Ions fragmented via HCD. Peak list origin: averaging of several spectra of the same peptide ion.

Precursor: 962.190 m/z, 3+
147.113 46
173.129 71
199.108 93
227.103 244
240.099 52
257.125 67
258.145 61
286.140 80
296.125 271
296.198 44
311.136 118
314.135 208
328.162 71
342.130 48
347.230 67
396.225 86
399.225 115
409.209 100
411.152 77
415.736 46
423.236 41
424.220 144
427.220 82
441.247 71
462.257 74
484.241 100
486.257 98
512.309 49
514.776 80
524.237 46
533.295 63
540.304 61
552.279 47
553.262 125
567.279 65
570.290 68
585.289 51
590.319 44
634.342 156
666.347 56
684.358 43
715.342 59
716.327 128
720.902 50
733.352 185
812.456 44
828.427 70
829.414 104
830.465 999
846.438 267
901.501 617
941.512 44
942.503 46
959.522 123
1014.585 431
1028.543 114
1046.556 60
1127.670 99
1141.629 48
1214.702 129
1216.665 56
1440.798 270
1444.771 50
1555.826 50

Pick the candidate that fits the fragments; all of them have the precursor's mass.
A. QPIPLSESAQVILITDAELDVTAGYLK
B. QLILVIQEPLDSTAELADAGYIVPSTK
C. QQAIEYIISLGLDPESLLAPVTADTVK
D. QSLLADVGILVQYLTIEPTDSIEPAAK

C, which is QQAIEYIISLGLDPESLLAPVTADTVK.

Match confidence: near certain, 99%
Annotation: 147.113 is y1 +K | 347.230 is y3 +TV | 462.257 is y4 +D | 533.295 is y5 +A | 634.342 is y6 +T | 830.465 is y8 +PV | 415.736 is y8^2+ | 901.501 is y9 +A | 1014.585 is y10 +L | 1127.670 is y11 +L | 1214.702 is y12 +S | 1440.798 is y14 +PE | 720.902 is y14^2+ | 1555.826 is y15 +D | 257.125 is b2 +QQ | 328.162 is b3 +A | 441.247 is b4 +I | 570.290 is b5 +E | 733.352 is b6 +Y | 846.438 is b7 +I | 959.522 is b8 +I | 1046.556 is b9 +S | 1216.665 is b11 +LG | 1444.771 is b13 +LD | 258.145 is y5-H2O^2+ | 812.456 is y8-H2O | 240.099 is b2-NH3 | 311.136 is b3-NH3 | 423.236 is b4-H2O | 424.220 is b4-NH3 | 552.279 is b5-H2O | 553.262 is b5-NH3 | 715.342 is b6-H2O | 716.327 is b6-NH3 | 828.427 is b7-H2O | 829.414 is b7-NH3 | 941.512 is b8-H2O | 942.503 is b8-NH3 | 1028.543 is b9-H2O | 1141.629 is b10-H2O | 199.108 is internal PE-CO | 227.103 is internal PE | 286.140 is internal GLD | 296.125 is internal PES-H2O | 314.135 is internal PES | 342.130 is internal DPE | 399.225 is internal LGLD | 427.220 is internal PESL | 484.241 is internal PVTAD | 540.304 is internal PESLL | 585.289 is internal PVTADT